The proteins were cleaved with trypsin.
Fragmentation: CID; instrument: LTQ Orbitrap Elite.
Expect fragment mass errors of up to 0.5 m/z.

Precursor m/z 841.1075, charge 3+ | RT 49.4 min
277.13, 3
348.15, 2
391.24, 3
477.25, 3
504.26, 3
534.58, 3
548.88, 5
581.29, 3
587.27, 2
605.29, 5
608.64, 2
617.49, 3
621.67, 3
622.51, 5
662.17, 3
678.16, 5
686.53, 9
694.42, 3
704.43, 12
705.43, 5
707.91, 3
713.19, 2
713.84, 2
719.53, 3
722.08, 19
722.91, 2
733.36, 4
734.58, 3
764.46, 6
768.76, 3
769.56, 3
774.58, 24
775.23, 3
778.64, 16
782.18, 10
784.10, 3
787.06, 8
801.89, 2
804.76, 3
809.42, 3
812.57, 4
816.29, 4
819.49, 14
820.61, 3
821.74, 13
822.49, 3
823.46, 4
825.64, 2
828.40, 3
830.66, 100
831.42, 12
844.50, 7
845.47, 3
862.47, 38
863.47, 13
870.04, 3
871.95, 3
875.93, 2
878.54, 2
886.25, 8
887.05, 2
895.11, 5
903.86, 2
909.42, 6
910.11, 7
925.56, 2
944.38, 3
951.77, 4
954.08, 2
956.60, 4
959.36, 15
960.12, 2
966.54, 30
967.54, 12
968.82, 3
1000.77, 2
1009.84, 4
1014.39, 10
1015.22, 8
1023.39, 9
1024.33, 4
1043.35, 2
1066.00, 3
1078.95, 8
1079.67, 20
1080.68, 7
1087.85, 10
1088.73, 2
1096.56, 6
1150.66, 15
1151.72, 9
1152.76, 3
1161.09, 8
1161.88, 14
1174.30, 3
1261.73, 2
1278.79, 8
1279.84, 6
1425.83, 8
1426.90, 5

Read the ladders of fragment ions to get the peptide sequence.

At charge 3+, a precursor m/z of 841.1075 gives a neutral mass of 2520.301 Da.

Reading from the C-terminal end, the y series starts at water plus a proton (19.018):
y? 391.24: +372.22 = tentatively W + W
y? 504.26: +113.02 = L/I
y? 617.49: +113.23 = L/I
y? 704.43: +86.94 = S
y? 819.49: +115.06 = D
y? 966.54: +147.05 = F
y? 1079.67: +113.13 = L/I
y? 1150.66: +70.99 = A
y? 1278.79: +128.13 = K/Q
y? 1425.83: +147.04 = F
Beyond the last y ion, up to the whole peptide (MH+): 1095.48 = a gap, not read here

Reading the b ions from the N-terminus, with a proton (1.007) as the start:
b? 348.15: +347.14 = a gap, not read here
b? 477.25: +129.10 = E
b? 605.29: +128.04 = K/Q
b? 733.36: +128.07 = K/Q
b? 862.47: +129.11 = E
b? 1096.56: +234.09 = a gap, not read here

Sequence with mass gaps: {347.14}E(K/Q)(K/Q)E{234.09}F(K/Q)ALFDSLL{372.22}. Mass does not tell L from I, so L stands for either.

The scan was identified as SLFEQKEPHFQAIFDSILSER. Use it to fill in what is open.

347.14 Da is SLF, whose residues add up to 347.185.
234.09 Da is PH, whose residues add up to 234.112.
372.22 Da is SER, whose residues add up to 372.176.
The whole peptide comes to 2520.265 Da, against 2520.301 measured.

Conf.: secure
Fragment annotation:
391.24 → y3
504.26 → y4
617.49 → y5
704.43 → y6
819.49 → y7
966.54 → y8
1079.67 → y9
1150.66 → y10
1278.79 → y11
1425.83 → y12
782.18 → y13^2
830.66 → y14^2
895.11 → y15^2
959.36 → y16^2
1023.39 → y17^2
1087.85 → y18^2
1161.09 → y19^2
774.58 → y19^3
348.15 → b3
477.25 → b4
605.29 → b5
733.36 → b6
862.47 → b7
1096.56 → b9
686.53 → b11^2
722.08 → b12^2
778.64 → b13^2
844.50 → b7-H2O
820.61 → y7 M+1
863.47 → b7 M+1
967.54 → y8 M+1
1080.68 → y9 M+1
1151.72 → y10 M+1
1279.84 → y11 M+1
1426.90 → y12 M+1